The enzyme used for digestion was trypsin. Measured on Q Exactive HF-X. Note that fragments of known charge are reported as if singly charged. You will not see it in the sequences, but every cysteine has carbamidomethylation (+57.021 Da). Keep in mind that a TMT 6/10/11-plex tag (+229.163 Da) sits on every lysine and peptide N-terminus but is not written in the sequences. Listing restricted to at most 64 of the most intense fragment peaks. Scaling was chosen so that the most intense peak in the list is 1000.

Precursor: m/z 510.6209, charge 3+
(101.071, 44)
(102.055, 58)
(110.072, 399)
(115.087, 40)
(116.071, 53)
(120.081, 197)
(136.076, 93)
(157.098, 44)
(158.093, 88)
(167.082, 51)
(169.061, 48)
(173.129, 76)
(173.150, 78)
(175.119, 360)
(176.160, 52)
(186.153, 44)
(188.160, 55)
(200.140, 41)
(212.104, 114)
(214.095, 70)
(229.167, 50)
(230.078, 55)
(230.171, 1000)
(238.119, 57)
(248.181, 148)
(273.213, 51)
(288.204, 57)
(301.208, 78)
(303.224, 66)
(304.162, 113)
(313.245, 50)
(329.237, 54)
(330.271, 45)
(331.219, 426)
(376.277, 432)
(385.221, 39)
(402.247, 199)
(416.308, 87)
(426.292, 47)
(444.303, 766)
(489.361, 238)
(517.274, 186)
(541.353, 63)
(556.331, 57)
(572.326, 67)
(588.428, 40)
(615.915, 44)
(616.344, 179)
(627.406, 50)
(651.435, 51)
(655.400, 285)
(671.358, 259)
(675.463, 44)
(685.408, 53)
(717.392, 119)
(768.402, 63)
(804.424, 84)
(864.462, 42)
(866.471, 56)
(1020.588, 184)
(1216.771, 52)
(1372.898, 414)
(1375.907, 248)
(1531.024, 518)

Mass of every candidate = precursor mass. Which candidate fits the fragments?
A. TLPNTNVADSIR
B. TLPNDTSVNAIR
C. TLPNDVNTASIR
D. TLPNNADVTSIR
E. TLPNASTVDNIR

E

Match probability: 0.99
Ions assigned:
m/z 158.093: y1-NH3
m/z 175.119: y1
m/z 230.171: whole tag
m/z 288.204: y2
m/z 303.224: a1
m/z 331.219: b1
m/z 385.221: y3-NH3
m/z 402.247: y3
m/z 416.308: a2
m/z 426.292: b2-H2O
m/z 444.303: b2
m/z 517.274: y4
m/z 541.353: b3
m/z 616.344: y5
m/z 627.406: a4
m/z 655.400: b4
m/z 717.392: y6
m/z 804.424: y7